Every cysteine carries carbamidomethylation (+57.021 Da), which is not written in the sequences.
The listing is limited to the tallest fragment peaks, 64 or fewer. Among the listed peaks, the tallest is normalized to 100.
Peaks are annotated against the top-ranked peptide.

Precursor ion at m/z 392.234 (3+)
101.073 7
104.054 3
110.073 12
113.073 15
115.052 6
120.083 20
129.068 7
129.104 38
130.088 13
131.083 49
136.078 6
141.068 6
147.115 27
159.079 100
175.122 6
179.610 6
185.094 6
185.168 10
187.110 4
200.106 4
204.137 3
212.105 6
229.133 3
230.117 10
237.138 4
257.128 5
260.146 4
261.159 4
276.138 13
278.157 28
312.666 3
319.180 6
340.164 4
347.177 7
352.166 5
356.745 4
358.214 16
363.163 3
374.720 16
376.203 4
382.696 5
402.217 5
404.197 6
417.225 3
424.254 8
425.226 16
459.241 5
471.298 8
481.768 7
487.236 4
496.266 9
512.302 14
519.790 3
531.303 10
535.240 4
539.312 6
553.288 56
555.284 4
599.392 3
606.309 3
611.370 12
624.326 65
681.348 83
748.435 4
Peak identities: 175.122 -> y1 | 512.302 -> y4 | 611.370 -> y5 | 748.435 -> y6 | 374.720 -> y6²⁺ | 424.254 -> y7²⁺ | 481.768 -> y8²⁺ | 531.303 -> y9²⁺ | 185.168 -> a2 | 110.073 -> imm H
Putative peptide: IVDVHVSHLR (90%)
Chemical formula: C52H87N17O14; Theoretical neutral mass: 1173.6618 Da; Explained intensity: 12%; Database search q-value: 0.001
Looks chimeric with: TGAGAFMK, 2+, precursor 391.70. Ions: 147.115 -> y1 | 159.079 -> b2 | 230.117 -> b3 | 278.157 -> y2 | 425.226 -> y3 | 496.266 -> y4 | 553.288 -> y5 | 624.326 -> y6 | 681.348 -> y7

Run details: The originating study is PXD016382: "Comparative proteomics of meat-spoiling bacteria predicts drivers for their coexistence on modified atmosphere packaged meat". Sample details: material: bacterial cells; medium: meat simulation medium; time: exponential growth phase. Enzyme used for proteolysis: trypsin. Setup: Q Exactive HF-X, HCD.